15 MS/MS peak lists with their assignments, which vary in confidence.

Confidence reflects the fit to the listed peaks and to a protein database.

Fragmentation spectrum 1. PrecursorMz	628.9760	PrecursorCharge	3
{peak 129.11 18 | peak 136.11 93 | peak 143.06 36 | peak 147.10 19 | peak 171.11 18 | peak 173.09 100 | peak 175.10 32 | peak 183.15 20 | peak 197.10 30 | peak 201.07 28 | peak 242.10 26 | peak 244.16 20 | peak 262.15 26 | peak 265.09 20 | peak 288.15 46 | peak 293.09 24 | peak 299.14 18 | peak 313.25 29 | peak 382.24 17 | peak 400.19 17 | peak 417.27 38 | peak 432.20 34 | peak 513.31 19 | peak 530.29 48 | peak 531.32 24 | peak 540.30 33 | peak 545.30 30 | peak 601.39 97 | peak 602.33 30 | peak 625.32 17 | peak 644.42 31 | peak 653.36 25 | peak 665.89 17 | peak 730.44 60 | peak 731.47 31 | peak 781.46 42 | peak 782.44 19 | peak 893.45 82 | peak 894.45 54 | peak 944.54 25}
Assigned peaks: y5 = 601.39 | imm. Y = 136.11 | y7 = 893.45 | y6 = 730.44 | y7+i = 894.45 | y4 = 530.29 | y2 = 288.15 | y3 = 417.27 | b2 = 143.06 | y1 = 175.10 | y6+i = 731.47 | y5+i = 602.33 | b3 = 242.10 | y4-17 = 513.31 | y3-17 = 400.19
Ranking:
#1 AAVPSGAS(+79.97)TGIYEALELR (tentative)
#2 AAVPS(+79.97)GASTGIYEALELR (speculative)
#3 AAVPSGAST(+79.97)GIYEALELR (speculative)

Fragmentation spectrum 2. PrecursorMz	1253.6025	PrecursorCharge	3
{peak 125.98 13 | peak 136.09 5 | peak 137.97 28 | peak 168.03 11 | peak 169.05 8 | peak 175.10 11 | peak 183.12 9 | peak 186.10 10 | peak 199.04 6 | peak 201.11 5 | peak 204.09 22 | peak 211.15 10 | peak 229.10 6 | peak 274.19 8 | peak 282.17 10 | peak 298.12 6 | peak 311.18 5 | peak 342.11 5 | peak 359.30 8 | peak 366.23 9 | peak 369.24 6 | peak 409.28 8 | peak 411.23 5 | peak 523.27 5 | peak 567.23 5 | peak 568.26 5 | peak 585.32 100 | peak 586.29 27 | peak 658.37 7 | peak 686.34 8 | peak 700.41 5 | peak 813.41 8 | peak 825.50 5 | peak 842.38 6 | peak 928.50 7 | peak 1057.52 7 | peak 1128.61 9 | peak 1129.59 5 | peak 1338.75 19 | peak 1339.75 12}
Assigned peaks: none
Ranking: unassigned

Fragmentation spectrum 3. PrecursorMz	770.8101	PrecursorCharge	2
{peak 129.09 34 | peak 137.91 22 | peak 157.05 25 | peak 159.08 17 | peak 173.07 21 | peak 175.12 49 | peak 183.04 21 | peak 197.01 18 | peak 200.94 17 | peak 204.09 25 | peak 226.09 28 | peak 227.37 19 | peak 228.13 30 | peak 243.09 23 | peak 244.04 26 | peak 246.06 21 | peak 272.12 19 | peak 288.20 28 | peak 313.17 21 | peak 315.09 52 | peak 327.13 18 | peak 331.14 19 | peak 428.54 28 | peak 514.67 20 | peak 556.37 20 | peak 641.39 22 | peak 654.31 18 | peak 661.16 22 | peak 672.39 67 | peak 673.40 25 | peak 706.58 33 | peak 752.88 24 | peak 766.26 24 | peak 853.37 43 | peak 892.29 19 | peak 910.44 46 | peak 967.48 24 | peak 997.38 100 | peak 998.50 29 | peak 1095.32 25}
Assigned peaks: y11-98 = 997.38 | b4-18 = 315.09 | y1 or b2 = 175.12 | y10-98 = 910.44 | y9-98 = 853.37 | b3-18 = 228.13 | y11-98+i = 998.50 | y2-98 = 244.04 | y11 = 1095.32 | b2-18 or y1-18 = 157.05 | y8-98 = 766.26 | b3 = 246.06 | y3-98 = 331.14
Ranking:
#1 SSASLSGSSSSSSSS(+79.97)R (speculative)
#2 SSASLSGSSSSSS(+79.97)SSR (speculative)
#3 SSASLSGSSSSSSS(+79.97)SR (speculative)
#4 SSASLSGSSSSS(+79.97)SSSR (speculative)

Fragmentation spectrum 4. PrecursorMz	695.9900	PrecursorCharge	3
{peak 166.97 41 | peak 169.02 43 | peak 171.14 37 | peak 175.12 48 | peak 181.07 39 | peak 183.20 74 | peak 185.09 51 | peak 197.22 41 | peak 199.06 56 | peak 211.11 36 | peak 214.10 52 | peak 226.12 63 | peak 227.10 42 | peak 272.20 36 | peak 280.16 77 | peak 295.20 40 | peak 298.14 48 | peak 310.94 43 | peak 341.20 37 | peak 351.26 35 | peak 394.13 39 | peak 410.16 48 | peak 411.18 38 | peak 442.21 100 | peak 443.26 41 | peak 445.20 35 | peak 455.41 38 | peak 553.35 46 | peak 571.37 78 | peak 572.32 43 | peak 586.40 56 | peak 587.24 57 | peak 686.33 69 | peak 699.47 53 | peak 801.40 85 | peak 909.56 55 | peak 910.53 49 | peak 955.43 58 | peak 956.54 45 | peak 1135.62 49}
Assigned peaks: none
Ranking: no reliable match

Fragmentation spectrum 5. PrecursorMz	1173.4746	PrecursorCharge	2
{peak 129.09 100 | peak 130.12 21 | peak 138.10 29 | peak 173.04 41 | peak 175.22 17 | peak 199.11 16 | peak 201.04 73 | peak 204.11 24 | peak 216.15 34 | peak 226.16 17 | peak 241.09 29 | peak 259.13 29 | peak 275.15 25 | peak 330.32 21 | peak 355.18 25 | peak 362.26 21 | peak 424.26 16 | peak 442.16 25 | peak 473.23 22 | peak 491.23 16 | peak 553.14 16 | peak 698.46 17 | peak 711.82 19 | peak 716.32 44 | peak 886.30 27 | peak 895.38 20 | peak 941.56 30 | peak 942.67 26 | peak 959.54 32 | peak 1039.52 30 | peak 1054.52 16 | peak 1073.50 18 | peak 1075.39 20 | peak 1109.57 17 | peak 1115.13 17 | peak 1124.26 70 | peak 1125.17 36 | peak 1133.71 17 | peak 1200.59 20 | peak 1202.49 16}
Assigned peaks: none
Ranking: not identified

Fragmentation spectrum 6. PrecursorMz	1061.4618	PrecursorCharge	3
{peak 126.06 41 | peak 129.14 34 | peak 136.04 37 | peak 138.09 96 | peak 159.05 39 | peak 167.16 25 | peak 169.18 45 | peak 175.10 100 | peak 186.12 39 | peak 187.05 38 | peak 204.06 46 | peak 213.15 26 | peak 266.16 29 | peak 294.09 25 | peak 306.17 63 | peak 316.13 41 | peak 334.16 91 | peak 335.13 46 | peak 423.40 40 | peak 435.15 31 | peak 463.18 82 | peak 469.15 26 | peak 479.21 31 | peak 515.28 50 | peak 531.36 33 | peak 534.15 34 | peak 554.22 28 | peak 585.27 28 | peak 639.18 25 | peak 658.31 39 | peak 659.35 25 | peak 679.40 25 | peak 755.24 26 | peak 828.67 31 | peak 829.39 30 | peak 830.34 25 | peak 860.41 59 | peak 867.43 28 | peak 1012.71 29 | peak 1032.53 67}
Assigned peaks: none
Ranking: no peptide assigned

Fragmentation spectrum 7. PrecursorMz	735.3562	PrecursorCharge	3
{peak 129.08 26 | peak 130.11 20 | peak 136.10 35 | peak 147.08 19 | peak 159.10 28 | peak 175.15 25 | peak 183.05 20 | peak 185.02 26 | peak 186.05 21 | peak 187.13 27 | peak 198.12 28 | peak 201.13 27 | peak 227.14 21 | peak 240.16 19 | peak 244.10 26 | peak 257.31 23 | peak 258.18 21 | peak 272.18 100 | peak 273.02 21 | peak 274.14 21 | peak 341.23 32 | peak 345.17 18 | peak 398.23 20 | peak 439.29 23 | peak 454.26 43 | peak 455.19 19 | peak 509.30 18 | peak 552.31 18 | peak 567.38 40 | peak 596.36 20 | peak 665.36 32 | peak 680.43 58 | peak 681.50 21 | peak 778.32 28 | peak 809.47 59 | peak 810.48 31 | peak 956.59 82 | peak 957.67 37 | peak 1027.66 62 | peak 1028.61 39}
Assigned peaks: y2 = 272.18 | y8-98 = 956.59 | y7-98 = 809.47 | y6-98 = 680.43 | y4-98 or y7(2+) = 454.26 | y5-98 = 567.38 | y8-98+i = 957.67 | y3-98 = 341.23 | y5 = 665.36 | y7-98+i = 810.48 | y6 or b14-98(2+) = 778.32 | y1 = 175.15 | y3 = 439.29 | y6-98+i = 681.50 | y4 = 552.31
Ranking:
#1 ELEKRAS(+79.97)GQAFELILS(+79.97)PR (firm)
Error: +1.3 ppm | Order not shown by the fragments: E1-L13

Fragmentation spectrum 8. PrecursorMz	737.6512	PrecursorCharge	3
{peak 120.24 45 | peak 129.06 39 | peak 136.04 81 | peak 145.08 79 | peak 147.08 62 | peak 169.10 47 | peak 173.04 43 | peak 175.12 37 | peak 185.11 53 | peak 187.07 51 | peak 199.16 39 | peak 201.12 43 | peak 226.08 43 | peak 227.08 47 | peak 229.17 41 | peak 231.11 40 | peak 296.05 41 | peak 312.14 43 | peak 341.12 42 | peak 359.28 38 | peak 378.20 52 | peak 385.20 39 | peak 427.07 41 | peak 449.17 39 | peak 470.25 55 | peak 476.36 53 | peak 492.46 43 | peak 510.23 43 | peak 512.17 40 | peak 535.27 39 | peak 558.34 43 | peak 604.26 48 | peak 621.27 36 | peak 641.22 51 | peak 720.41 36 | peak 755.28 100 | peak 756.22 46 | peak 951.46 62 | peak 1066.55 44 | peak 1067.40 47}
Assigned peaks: y6 = 755.28 | imm. Y = 136.04 | a2 = 145.08 | y1 = 147.08 | b17(2+) or y8-98 = 951.46 | y5 = 641.22 | y6+i = 756.22 | imm. F = 120.24 | b2 = 173.04 | y4 = 512.17 | y1-18 = 129.06 | b6 = 621.27
Ranking:
#1 TAFDDAIAELDT(+79.97)LNEDSYK (firm)
Error: +0.6 ppm | Order not shown by the fragments: T1-A2, F3-A6, I7-L13, D16-Y18

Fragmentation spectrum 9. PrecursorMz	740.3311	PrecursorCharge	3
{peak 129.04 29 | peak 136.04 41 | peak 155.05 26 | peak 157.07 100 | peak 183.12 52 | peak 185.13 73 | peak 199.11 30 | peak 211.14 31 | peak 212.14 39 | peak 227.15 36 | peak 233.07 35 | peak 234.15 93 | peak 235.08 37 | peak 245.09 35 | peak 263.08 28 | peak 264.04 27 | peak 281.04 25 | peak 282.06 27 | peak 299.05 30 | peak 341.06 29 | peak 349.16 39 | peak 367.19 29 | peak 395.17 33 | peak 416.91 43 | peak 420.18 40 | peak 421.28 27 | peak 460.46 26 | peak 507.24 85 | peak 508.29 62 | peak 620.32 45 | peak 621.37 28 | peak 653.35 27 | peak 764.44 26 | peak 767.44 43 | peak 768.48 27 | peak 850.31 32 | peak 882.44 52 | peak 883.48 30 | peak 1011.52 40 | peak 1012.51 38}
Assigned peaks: a2 = 157.07 | y2 = 234.15 | y5 = 507.24 | b2 = 185.13 | y8 = 882.44 | y6 = 620.32 | y7 = 767.44 | imm. Y = 136.04 | y4 = 420.18 | y9 = 1011.52 | y3 = 349.16 | b4 = 395.17 | y8+i = 883.48 | y1-18 = 129.04 | a4 = 367.19 | b3 = 282.06 | y7+i = 768.48
Ranking:
#1 SPPLLGSES(+79.97)PYEDFLSADSK (good)
#2 SPPLLGS(+79.97)ESPYEDFLSADSK (speculative)
Error: -0.2 ppm | Order not shown by the fragments: S1-P2, L5-Y11, S19-K20

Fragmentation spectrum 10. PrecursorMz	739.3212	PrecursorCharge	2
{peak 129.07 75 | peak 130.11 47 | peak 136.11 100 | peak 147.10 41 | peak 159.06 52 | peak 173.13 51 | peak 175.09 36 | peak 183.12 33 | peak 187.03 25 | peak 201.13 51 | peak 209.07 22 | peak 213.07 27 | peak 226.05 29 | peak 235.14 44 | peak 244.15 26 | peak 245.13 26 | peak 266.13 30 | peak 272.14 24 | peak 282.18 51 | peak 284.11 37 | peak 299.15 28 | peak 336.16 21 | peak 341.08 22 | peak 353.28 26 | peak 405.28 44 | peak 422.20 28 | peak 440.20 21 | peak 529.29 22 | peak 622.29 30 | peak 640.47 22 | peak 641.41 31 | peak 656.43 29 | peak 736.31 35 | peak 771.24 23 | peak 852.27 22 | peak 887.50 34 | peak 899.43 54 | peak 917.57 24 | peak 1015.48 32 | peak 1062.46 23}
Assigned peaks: imm. Y = 136.11 | y1-18 = 129.07 | b2 = 201.13 | a2 = 173.13 | b3-18 = 282.18 | y1 = 147.10 | y2 = 284.11 | b2-18 = 183.12 | y8 = 1015.48 | y2-18 = 266.13 | y3-98 = 353.28 | y8-98 = 917.57 | a3 = 272.14 | y6-98 = 640.47 | y7 = 852.27 | y4-98 = 440.20
Ranking:
#1 ISVYYNEASS(+79.97)HK (tentative)
#2 ISVYYNEAS(+79.97)SHK (tentative)

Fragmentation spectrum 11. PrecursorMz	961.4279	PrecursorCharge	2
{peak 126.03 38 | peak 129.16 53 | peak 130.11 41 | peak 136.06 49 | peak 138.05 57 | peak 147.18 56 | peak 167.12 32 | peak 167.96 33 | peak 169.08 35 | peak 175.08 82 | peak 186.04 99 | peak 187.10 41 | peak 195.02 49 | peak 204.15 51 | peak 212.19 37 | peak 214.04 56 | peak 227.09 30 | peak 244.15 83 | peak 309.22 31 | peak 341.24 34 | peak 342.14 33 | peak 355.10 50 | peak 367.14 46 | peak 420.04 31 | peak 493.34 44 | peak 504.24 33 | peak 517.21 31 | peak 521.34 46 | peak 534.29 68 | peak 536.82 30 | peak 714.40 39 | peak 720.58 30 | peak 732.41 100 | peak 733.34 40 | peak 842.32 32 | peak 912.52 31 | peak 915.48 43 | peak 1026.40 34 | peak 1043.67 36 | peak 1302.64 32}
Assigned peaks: y6 = 732.41 | a2 = 186.04 | y1 = 175.08 | y4 = 534.29 | b2 = 214.04 | b5 = 521.34 | a5 = 493.34 | y9-98 = 915.48 | y6+i = 733.34 | b5-17 = 504.24 | y12-98 = 1302.64 | b3-18 = 309.22 | y13-98(2+) = 720.58
Ranking:
#1 NVLGHMQQGGS(+79.97)PTPFDR as its M+1 isotope (good)
#2 NVLGHMQQGGSPT(+79.97)PFDR as its M+1 isotope (speculative)
Order not shown by the fragments: N1-V2, L3-H5, M6-S11, P12-T13, P14-D16

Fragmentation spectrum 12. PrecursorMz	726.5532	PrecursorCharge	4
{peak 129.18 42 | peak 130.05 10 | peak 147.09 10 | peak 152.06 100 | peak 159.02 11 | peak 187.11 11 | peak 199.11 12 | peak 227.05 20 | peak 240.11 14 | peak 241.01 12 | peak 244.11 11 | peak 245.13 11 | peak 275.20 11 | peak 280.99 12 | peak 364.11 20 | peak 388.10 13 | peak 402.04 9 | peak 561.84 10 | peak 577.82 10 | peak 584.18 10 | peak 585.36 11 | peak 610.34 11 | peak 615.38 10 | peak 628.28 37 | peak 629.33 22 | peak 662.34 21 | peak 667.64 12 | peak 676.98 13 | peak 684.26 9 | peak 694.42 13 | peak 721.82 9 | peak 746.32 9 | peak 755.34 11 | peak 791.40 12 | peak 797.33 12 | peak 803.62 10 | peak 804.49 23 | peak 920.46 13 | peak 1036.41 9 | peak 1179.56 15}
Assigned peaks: none
Ranking: no peptide assigned

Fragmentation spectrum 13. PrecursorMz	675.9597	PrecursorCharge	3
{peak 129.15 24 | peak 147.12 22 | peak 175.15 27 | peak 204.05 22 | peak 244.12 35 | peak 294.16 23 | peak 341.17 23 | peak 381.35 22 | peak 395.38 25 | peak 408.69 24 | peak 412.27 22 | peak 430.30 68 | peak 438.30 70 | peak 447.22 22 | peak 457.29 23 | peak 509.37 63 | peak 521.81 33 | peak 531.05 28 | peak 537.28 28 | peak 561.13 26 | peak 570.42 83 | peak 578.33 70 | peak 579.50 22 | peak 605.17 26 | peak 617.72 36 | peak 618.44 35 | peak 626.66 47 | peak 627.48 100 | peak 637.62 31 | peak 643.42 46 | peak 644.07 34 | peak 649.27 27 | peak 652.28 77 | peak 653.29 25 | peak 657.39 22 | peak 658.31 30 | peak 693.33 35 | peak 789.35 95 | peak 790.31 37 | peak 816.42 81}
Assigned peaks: b7 = 789.35 | y11-98(2+) or y10(2+) = 570.42 | b6 = 652.28 | y4 = 430.30 | precursor-98(3+) = 643.42 | b7+i = 790.31 | y7-98 = 693.33 | b11(2+) = 618.44 | b5 = 537.28 | y1 = 175.15 | b10(2+) = 561.13 | b7(2+) = 395.38 | b6+i = 653.29 | y4-18 or a4 = 412.27
Ranking:
#1 DAPRPDHPPHDGHS(+79.97)PASR (good)
Error: -1.5 ppm | Order not shown by the fragments: D1-P5, P8-H10, G12-S14, P15-S17

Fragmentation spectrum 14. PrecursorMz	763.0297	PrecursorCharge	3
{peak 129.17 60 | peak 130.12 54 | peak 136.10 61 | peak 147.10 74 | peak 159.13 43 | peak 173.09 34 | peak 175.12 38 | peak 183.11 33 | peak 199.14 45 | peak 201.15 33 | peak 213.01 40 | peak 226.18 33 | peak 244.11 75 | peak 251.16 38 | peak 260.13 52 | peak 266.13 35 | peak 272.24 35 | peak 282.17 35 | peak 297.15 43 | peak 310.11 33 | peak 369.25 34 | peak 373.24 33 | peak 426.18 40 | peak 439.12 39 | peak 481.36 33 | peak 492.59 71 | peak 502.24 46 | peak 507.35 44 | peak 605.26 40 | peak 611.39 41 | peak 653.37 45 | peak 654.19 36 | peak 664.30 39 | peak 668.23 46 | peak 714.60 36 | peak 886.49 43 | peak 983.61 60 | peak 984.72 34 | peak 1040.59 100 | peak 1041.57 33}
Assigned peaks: none
Ranking: no reliable match

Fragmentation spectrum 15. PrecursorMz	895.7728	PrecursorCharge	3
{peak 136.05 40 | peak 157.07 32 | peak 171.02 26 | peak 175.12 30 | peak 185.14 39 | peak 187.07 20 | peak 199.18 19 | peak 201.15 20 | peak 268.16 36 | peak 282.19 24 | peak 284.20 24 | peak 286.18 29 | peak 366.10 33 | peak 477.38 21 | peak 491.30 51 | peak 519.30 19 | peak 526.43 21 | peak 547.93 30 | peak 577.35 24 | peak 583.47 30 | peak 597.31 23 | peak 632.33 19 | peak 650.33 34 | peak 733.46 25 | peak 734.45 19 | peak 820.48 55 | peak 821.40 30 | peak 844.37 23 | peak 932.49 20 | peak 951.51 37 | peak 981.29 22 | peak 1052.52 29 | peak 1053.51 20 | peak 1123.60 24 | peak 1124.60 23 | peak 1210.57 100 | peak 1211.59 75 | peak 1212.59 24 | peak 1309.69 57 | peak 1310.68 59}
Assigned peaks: y12 = 1210.57 | y12+i = 1211.59 | y13 = 1309.69 | y8 = 820.48 | imm. Y = 136.05 | b2 = 185.14 | y9 = 951.51 | b3-98 = 268.16 | b3 = 366.10 | a2 or y1-18 = 157.07 | y1 = 175.12 | y8+i = 821.40 | b11-98(2+) = 583.47 | y10 = 1052.52 | y7 = 733.46 | y11 = 1123.60 | y5 = 577.35 | y10+i = 1053.51 | b11(2+) = 632.33
Ranking:
#1 LAT(+79.97)PTYGDLNHLVSATMSGVTTSLR (fair)
#2 LATPT(+79.97)YGDLNHLVSATMSGVTTSLR (speculative)
#3 LATPTY(+79.97)GDLNHLVSATMSGVTTSLR (speculative)

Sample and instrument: The material is from Mus musculus. The experiment used Orbitrap Fusion Lumos as its mass spectrometer. Fragments were measured at unit resolution, so match them within 0.5 m/z.